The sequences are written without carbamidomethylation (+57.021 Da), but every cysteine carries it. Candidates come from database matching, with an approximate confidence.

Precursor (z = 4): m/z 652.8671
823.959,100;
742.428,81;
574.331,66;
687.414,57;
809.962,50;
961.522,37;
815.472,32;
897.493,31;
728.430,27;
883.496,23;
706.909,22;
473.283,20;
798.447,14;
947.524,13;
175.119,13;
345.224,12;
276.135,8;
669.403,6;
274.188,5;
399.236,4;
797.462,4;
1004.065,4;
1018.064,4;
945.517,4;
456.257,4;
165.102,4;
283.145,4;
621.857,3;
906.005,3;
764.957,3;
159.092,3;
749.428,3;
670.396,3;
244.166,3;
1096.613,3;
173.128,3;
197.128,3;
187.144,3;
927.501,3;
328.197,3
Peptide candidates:
1. VVFRQAGLRQSLGAYFQLTQAVR 99%
Molecular formula: C118H190N36O31 | Monoisotopic mass: 2607.4398 Da | Precursor mass error: -0.2 ppm | Explained intensity: 77% | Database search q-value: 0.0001 | Taxon: Drosophila melanogaster
Identified fragments: y1 +R 175.12; y2 +V 274.19; y3 +A 345.22; y4 +Q 473.28; y5 +T 574.33; y6 +L 687.41; y7 +Q 815.47; b11(2+) 621.86; b13(2+) +LG 706.91; b14(2+) +A 742.43; b15(2+) +Y 823.96; b16(2+) +F 897.49; b17(2+) +Q 961.52; b18(2+) +L 1018.06; y4-NH3 456.26; y6-H2O 669.40; y7-H2O 797.46; y7-NH3 798.45; y7-H2O(2+) 399.24; y8-NH3 945.52; int FQ 276.14

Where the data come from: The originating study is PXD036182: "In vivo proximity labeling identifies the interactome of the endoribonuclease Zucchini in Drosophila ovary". The sample under study is from Drosophila melanogaster. Conditions of this sample: material: ovary; genotype: transgenic Zucchini-TurboID; treatment: bait: Zucchini-TurboID; extract: streptavidin-enriched biotinylated peptides. The digestion used trypsin. Instrument: Orbitrap Eclipse; fragmentation: HCD.